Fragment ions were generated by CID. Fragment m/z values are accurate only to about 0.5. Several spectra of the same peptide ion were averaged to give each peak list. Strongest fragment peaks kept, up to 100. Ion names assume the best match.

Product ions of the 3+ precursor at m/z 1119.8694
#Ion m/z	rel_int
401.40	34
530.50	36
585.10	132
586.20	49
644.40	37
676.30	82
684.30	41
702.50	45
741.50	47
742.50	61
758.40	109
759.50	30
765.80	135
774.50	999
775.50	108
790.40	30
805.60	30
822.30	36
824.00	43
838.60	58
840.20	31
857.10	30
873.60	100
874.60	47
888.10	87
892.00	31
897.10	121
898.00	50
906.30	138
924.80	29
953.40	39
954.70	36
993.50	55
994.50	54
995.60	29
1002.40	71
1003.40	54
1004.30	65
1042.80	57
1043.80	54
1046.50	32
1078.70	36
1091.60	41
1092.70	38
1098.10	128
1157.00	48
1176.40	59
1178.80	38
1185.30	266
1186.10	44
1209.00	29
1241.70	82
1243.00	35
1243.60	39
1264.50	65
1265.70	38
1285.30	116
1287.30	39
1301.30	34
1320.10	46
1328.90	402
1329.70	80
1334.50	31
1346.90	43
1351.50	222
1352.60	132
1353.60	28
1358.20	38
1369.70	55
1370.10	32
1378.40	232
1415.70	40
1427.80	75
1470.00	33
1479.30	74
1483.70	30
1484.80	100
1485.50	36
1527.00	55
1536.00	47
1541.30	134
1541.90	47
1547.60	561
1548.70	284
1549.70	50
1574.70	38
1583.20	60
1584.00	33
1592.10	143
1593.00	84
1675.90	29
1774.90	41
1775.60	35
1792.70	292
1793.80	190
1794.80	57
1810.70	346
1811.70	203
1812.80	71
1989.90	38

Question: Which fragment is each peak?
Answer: 401.40 is y3 | 585.10 is b5-H2O | 644.40 is y5 | 676.30 is y11++ | 684.30 is b6-H2O | 758.40 is y6 | 759.50 is y6 M+1 | 774.50 is y13++ | 873.60 is y7 | 874.60 is y7 M+1 | 897.10 is b17-H2O++ | 906.30 is b17++ | 924.80 is y16++ | 954.70 is b18++ | 993.50 is y17++ | 1002.40 is y8 | 1003.40 is y8 M+1 | 1046.50 is b10 | 1185.30 is y21++ | 1241.70 is y22++ | 1243.00 is b23++ | 1264.50 is y10 | 1265.70 is y10 M+1 | 1285.30 is y23++ | 1328.90 is y24++ | 1334.50 is y11-NH3 | 1351.50 is y11 | 1352.60 is y11 M+1 | 1378.40 is y25++ | 1427.80 is y26++ | 1479.30 is b27++ | 1484.80 is y27++ | 1541.30 is y28++ | 1547.60 is y13 | 1548.70 is y13 M+1 | 1592.10 is b29++ | 1792.70 is b17-H2O | 1793.80 is b17-H2O M+1 | 1810.70 is b17 | 1811.70 is b17 M+1

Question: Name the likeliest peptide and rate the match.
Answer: EM(+15.99)LNVVSSIGNIVHDSVPVSM(+15.99)DEDNNEIIR (prob. 99%)

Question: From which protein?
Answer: Serine--tRNA ligase, cytoplasmic (SPAC29A4.15, O14018), residues 100 to 129.

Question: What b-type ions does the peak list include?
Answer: b10, b17, b18, b23, b27 and b29.

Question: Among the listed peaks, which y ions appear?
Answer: y3, y5, y6, y7, y8, y10, y11, y13, y16, y17, y21, y22, y23, y24, y25, y26, y27 and y28.